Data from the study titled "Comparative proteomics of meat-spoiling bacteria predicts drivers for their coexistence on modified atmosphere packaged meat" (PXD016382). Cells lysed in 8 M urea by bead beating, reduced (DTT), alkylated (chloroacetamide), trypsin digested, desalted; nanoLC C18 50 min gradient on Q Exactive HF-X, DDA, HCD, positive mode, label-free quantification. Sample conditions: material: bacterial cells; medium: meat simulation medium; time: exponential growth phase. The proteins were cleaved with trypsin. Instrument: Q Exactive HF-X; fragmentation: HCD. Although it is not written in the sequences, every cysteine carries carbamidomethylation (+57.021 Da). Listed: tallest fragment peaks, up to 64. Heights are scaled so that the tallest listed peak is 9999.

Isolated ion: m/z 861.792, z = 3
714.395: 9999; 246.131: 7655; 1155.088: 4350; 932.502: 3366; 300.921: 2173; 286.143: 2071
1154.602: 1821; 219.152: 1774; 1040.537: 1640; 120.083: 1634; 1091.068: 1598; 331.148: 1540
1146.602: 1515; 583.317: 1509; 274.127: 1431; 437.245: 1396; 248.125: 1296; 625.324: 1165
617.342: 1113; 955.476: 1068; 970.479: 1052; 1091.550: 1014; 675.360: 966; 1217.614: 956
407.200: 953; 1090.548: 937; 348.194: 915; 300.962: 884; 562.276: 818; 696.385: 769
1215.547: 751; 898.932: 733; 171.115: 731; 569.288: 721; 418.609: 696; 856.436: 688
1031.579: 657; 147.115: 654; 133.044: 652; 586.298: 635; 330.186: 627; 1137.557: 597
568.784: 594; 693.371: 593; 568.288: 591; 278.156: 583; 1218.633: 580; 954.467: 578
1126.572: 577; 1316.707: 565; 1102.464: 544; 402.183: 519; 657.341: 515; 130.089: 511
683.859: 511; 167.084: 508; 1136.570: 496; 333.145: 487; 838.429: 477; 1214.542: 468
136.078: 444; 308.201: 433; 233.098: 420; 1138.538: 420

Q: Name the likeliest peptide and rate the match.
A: FVTMTLYNPSIVADVAFPPIEMK
Confidence: 0.99

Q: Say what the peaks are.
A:
120.083 imm(F)
130.089 y1-NH3
136.078 imm(Y)
147.115 y1
171.115 int VA
219.152 a2
233.098 int TM
278.156 y2
286.143 int VAD
308.201 int PPI
330.186 b3-H2O
348.194 b3
407.200 y3
437.245 int PPIE
562.276 b5-H2O
568.288 int PPIEM
583.317 int PSIVAD
617.342 y5
675.360 b6-H2O
693.371 b6
696.385 y6-H2O
714.395 y6
838.429 b7-H2O
856.436 b7
932.502 y8
970.479 b8
1031.579 y9
1136.570 b10-H2O
1137.557 b10-NH3
1146.602 y10
1218.633 y22++
1316.707 y12

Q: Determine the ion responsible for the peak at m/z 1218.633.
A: m/z 1218.633, ion y22++, the last 22 residues (VTMTLYNPSIVADVAFPPIEMK), charge 2+.

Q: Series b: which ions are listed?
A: b3, b6, b7 and b8.